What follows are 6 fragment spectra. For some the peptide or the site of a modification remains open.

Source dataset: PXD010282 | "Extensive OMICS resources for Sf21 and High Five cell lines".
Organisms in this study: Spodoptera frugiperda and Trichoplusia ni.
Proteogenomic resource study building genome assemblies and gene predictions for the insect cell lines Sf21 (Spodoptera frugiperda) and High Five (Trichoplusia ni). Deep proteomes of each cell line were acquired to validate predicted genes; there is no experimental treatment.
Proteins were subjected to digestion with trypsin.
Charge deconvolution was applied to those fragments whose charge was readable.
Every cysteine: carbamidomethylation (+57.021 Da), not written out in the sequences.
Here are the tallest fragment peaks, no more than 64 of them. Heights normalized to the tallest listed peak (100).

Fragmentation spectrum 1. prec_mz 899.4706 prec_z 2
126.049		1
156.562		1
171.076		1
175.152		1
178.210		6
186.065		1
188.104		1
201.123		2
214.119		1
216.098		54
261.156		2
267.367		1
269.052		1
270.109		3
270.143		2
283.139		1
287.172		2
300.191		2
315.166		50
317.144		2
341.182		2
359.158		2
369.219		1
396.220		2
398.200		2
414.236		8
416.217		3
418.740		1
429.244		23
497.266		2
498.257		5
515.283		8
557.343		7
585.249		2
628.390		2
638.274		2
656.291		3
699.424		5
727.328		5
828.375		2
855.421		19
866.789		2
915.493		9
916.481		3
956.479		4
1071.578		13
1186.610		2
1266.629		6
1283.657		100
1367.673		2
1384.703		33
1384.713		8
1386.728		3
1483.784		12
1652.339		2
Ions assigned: 261.156: y2 +NK | 429.244: y4 +PA | 557.343: y5 +K | 699.424: y7 +AA | 915.493: y9 +SE | 1071.578: y11 +GV | 1186.610: y12 +D | 1283.657: y13 +P | 1384.703: y14 +T | 1483.784: y15 +V | 216.098: b2 +TN | 315.166: b3 +V | 414.236: b4 +V | 515.283: b5 +T | 1266.629: y13-NH3 | 1367.673: y14-NH3 | 396.220: b4-H2O | 497.266: b5-H2O | 498.257: b5-NH3 | 188.104: a2 | 287.172: a3 | 201.123: internal VT | 214.119: internal NV | 270.109: internal PDG | 283.139: internal PAN | 300.191: internal VVT | 359.158: internal DGVS | 585.249: internal PDGVSE
Top candidate: TNVVTPDGVSEAAKPANK [confident]
Formula: C76H128N22O28; Calculated mass: 1796.9268 Da; Precursor neutral mass: 1796.927 Da; Order not fixed by the main ion series: T1-N2, G8-V9, S10-E11, P15-A16, N17-K18

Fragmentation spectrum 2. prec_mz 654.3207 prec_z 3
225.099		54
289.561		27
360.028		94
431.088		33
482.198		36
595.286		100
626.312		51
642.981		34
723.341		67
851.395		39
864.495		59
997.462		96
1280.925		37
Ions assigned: 997.462: y8 | 225.099: b2 +HS | 482.198: b4 +QE | 595.286: b5 +L | 723.341: b6 +Q | 851.395: b7 +Q
Top candidate: HSQELQQLNEQHDQVK [probable]
Formula: C81H129N27O30; Calculated mass: 1959.9399 Da; Precursor neutral mass: 1959.940 Da; Order not fixed by the main ion series: H1-S2, Q3-E4, N9-K16

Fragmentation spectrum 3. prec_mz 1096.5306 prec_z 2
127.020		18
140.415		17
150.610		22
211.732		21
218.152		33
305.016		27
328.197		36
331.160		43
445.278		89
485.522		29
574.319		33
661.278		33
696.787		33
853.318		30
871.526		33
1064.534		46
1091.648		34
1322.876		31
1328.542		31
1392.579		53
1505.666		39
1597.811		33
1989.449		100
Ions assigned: 218.152: y2 +AK | 445.278: y4 +VQ | 574.319: y5 +E | 871.526: y8 +AIL | 331.160: b4 | 661.278: b12²⁺ | 1392.579: b13 +A | 696.787: b13²⁺ | 1505.666: b14 +I | 328.197: y3-H2O | 1064.534: parent-CH4SO²⁺
Top candidate: SATAVTHEDFM(ox)DAILEVQAK [probable]
Formula: C94H150N24O34S; Calculated mass: 2191.0467 Da; Precursor neutral mass: 2191.047 Da; Order not fixed by the main ion series: S1-A4, V5-D12, V17-Q18, A19-K20

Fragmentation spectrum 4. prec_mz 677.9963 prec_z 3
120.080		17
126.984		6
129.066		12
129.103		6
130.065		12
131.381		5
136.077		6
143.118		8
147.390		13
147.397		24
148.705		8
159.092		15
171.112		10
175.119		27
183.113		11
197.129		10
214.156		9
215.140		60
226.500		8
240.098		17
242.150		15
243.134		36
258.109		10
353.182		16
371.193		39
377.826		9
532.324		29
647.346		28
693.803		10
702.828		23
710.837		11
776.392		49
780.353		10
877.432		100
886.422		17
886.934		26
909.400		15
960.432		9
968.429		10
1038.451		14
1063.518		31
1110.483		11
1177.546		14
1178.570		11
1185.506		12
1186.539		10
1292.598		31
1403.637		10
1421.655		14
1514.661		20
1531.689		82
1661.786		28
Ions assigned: 175.119: y1 +R | 532.324: y4 +QTK | 647.346: y5 +D | 776.392: y6 +E | 877.432: y7 +T | 1063.518: y8 +W | 1177.546: y9 +N | 1292.598: y10 +D | 1661.786: y13 +LQQ | 243.134: b2 +IE | 371.193: b3 +Q | 1403.637: y11-NH3 | 1531.689: y12-NH3 | 886.422: y14-H2O²⁺ | 353.182: b3-H2O | 215.140: a2 | 214.156: internal QL-CO | 240.098: internal EQ-H2O | 242.150: internal QL | 258.109: internal EQ | 159.092: W immonium
Top candidate: IEQLQQDNWTEDQTKR [confident]
Formula: C85H134N26O32; Calculated mass: 2030.9657 Da; Precursor neutral mass: 2030.967 Da; Order not fixed by the main ion series: I1-E2, L4-Q6, Q13-K15

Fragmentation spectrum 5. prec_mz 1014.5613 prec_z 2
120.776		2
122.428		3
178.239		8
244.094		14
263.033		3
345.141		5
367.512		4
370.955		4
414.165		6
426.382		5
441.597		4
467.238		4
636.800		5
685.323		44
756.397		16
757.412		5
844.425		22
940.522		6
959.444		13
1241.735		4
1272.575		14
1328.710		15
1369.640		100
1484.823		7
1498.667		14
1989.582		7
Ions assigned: 756.397: y7 | 940.522: y9 +AL | 1328.710: y13 | 1484.823: y15 +GV
Top candidate: IAVLM(ox)GVSTLSALPVQGEAR [possible]
Precursor neutral mass: 2027.108 Da

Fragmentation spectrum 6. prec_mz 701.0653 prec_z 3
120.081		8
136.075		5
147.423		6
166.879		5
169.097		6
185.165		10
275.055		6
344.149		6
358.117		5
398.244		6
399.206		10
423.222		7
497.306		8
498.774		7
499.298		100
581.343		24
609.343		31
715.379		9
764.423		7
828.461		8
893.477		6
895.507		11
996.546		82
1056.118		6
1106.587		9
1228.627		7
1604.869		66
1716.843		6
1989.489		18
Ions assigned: 499.298: y4 | 715.379: y6 +TD | 828.461: y7 +L | 996.546: y9 +PA | 498.774: y9²⁺ | 1604.869: y15 | 398.244: b4 | 497.306: b5 +V | 895.507: b9 | 185.165: a2 | 169.097: internal PA | 609.343: internal PPFGPL | 120.081: F immonium
Top candidate: IVQGVPPFGPLPALTDPNIR [probable]
Formula: C98H157N25O26; Calculated mass: 2100.1732 Da; Precursor neutral mass: 2100.174 Da; Order not fixed by the main ion series: I1-G4, P6-G9, P10-L11, P12-A13, T15-D16, P17-R20